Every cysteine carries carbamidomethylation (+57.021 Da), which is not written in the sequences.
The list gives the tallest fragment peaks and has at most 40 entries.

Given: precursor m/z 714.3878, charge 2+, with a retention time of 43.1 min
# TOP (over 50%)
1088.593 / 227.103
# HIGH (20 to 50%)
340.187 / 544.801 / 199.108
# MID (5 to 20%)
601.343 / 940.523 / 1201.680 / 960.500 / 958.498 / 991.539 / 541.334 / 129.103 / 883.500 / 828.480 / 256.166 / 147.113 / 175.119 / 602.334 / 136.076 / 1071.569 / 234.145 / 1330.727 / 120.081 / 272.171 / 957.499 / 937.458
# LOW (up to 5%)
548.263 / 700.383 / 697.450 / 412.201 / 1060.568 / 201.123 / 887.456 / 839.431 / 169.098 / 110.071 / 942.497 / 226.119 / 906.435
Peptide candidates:
1. PELPYMRPPLSK - almost certain
Mods: none
Chemical formula: C66H106N16O17S
Calculated mass: 1426.7643 Da
Mass error: -2.2 ppm
Explained intensity: 75%
Bonds covered: 8 of 11
Protein match: Apoptosis-inducing factor 1, mitochondrial (AIFM1, O95831)
Protein positions: 166-177
Residues whose order the peaks leave open: M6-R7, P8-L10
Peak identities: y(9) (1088.593), b(2) (227.103), b(3) (340.187), y(9)^2+ (544.801), a(2) (199.108), y(10)^2+ (601.343), y(10) (1201.680), y(8) (991.539), y(5) (541.334), y(1)-H2O (129.103), y(7) (828.480), y(1) (147.113), imm. Y (136.076), y(9)-NH3 (1071.569), y(2) (234.145), y(11) (1330.727), internal PYMR (548.263), internal LS (201.123)

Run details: The sample derives from Homo sapiens. Method used for fragmentation: HCD.